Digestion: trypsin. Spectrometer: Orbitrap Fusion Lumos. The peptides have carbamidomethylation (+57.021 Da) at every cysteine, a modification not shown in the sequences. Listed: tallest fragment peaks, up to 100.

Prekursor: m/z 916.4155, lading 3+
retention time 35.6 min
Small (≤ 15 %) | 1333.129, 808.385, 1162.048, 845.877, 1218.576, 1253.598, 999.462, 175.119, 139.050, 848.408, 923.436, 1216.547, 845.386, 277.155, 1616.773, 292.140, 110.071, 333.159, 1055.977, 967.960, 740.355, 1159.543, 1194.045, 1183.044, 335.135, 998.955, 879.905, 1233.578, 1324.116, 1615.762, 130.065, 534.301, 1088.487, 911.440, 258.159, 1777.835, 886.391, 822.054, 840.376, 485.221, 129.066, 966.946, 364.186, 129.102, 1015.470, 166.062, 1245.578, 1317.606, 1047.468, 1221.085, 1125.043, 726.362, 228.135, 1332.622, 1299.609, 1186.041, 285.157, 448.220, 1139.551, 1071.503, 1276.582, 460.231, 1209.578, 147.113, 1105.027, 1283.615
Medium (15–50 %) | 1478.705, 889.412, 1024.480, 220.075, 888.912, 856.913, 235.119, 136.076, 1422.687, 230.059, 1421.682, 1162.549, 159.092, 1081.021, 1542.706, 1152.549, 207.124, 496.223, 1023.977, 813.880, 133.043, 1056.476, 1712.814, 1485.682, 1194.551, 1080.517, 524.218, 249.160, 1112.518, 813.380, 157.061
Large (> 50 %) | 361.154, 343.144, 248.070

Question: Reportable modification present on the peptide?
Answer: Yes, it carries oxidation on M23.

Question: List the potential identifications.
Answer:
1. CSLYINGYPHGPATGATTCQLYM(+15.99)R | confident

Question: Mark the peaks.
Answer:
110.071 → Imm-H
133.043 → a1
136.076 → Imm-Y
175.119 → y1
220.075 → a2
230.059 → b2-H2O
248.070 → b2
285.157 → int ING
292.140 → int PHG
333.159 → a3
335.135 → int NGY
343.144 → b3-H2O
361.154 → b3
364.186 → int SLY
448.220 → int YING
460.231 → int PHGPA
485.221 → y3
496.223 → a4
524.218 → b4
534.301 → y4-CH4SO
726.362 → y5
856.913 → y16-CH4SO^2+
879.905 → y16-H2O^2+
886.391 → y6
888.912 → y16^2+
889.412 → y16^2+ 13C
923.436 → y7-CH4SO
998.955 → y18^2+
999.462 → y18^2+ 13C
1023.977 → y19-CH4SO^2+
1024.480 → y19-CH4SO^2+ 13C
1047.468 → y19-NH3^2+
1055.977 → y19^2+
1056.476 → y19^2+ 13C
1080.517 → y20-CH4SO^2+
1081.021 → y20-CH4SO^2+ 13C
1088.487 → y8
1112.518 → y20^2+
1152.549 → y10-CH4SO
1162.048 → y21-CH4SO^2+
1162.549 → y21-CH4SO^2+ 13C
1194.045 → y21^2+
1194.551 → y21^2+ 13C
1216.547 → y10
1253.598 → y11-CH4SO
1317.606 → y11
1421.682 → y13-CH4SO
1422.687 → y13-CH4SO 13C
1478.705 → y14-CH4SO
1485.682 → y13
1542.706 → y14
1615.762 → y15-CH4SO
1616.773 → y15-CH4SO 13C
1712.814 → y16-CH4SO

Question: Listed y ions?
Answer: y1, y3, y5, y6, y8, y10, y11, y13, y14, y16, y18, y19, y20 and y21.